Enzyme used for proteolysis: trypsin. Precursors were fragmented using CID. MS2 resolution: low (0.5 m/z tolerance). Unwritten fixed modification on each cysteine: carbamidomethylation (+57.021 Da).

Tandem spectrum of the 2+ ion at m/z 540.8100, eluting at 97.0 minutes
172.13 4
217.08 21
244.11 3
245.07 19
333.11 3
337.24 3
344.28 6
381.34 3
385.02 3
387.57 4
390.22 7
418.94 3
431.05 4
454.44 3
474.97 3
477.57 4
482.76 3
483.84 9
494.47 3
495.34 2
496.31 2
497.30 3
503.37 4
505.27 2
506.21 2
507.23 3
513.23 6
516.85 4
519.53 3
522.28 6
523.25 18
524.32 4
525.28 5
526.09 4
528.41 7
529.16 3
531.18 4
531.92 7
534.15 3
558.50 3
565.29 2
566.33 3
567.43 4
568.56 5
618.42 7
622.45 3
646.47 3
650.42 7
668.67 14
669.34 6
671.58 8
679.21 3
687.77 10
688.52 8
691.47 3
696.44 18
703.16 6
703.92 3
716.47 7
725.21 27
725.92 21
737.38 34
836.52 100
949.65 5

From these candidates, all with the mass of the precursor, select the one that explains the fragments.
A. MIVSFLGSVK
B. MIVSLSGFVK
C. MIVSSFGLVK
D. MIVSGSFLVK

A
Totals of matched b and y ions: 13 for A, 10 for B, 9 for C and 10 for D.

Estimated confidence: very high, 99%
Peak identities:
a2: 217.08
b2: 245.07
b3: 344.28
y4: 390.22
y5: 503.37
y6: 650.42
b6: 691.47
y7: 737.38
y8: 836.52
y9: 949.65